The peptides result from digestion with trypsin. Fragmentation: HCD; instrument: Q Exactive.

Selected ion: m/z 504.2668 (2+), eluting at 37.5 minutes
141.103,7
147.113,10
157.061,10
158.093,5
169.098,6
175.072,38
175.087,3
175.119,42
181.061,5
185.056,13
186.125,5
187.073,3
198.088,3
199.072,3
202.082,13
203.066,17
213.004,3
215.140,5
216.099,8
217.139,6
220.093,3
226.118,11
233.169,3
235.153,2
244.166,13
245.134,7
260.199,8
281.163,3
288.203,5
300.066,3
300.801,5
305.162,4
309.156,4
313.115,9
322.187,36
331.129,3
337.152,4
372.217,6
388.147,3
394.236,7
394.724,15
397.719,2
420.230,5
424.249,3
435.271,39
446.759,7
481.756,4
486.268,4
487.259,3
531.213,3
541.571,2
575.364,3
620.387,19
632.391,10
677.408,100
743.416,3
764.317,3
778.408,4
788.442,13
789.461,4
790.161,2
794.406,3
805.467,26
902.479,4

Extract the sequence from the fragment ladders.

A neutral mass of 1006.519 Da follows from the precursor at m/z 504.2668 with charge 2+.

The y ions, taken from the C-terminus, build up from water plus a proton (19.018):
y1 175.119: +156.101 = R
y2 322.187: +147.068 = F
y3 435.271: +113.084 = L/I
y4 620.387: +185.116 = K(+57.02)
y5 677.408: +57.021 = G
y6 805.467: +128.059 = Q
From the last y ion to the intact peptide (MH+): 202.06 = possibly A + M, or D + S

The b series is read from the N-terminus and starts from a proton (1.007):
b2 203.066: +202.059 = possibly A + M, or D + S
b4 388.147: +185.081 = possibly A + N, or G + Q

Partial sequence: <gap 202.059>QGK[Carbamidomethyl]LFR. L is written for L/I.

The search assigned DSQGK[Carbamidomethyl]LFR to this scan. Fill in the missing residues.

DS weighs 202.059, for the gap of 202.059.
Its calculated mass is 1006.520 Da, and the precursor gives 1006.519.

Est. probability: 90%
Ion assignments:
ion	m/z
y1-NH3	158.093
a2	175.072
y1	175.119
b2-H2O	185.056
int. SQ-H2O	198.088
b2	203.066
int. SQ	216.099
y2-NH3	305.162
b3-H2O	313.115
y2	322.187
b4	388.147
y6-NH3++	394.724
y3	435.271
y4	620.387
y5	677.408
y6-NH3	788.442
y6	805.467